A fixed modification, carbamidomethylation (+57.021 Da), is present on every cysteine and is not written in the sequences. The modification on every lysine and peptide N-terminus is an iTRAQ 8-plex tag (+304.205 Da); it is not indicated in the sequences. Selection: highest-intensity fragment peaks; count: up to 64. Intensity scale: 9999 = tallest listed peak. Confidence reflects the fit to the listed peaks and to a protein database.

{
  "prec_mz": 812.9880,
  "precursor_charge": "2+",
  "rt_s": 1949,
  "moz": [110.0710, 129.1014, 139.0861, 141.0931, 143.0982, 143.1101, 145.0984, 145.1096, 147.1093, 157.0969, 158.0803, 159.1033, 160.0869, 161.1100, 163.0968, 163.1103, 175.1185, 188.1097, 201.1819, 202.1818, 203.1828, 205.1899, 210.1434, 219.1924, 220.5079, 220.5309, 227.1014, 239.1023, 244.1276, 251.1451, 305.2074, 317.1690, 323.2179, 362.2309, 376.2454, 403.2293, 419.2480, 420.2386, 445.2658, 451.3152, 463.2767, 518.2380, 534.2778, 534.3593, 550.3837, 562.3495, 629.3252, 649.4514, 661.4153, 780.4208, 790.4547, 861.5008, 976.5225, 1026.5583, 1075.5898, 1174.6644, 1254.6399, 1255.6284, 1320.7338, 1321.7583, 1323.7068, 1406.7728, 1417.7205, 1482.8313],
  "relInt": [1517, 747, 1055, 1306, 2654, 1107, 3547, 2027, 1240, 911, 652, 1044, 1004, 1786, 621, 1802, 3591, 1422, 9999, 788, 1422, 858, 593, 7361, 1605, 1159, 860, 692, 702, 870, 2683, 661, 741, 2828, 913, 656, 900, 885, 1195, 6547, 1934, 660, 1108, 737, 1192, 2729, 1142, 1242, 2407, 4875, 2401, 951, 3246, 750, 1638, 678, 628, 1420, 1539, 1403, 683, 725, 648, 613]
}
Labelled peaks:
  451.32 y1 +K
  550.38 y2 +V
  649.45 y3 +V
  362.23 b1 +G
  463.28 b2 +T
  562.35 b3 +V
  661.42 b4 +V
  790.45 b5 +E
  861.50 b6 +A
  976.52 b7 +D
  1075.59 b8 +V
  1174.66 b9 +V
  445.27 b2-H2O
  534.36 a3
Peptide call: GTVVEADVVK [0.99]
PTMs: only the fixed ones | Theoretical neutral mass: 1623.9657 Da | Bond coverage: 9 of 9 | Order not fixed by the main ion series: none

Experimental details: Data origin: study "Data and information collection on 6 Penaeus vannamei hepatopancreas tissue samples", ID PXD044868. Species sampled: Penaeus vannamei. Conditions of this sample: material: hepatopancreas; treatment: white spot syndrome virus infection; time: 12 h post infection. Proteolysis was carried out with trypsin. Mass spectrometer used: Q Exactive HF.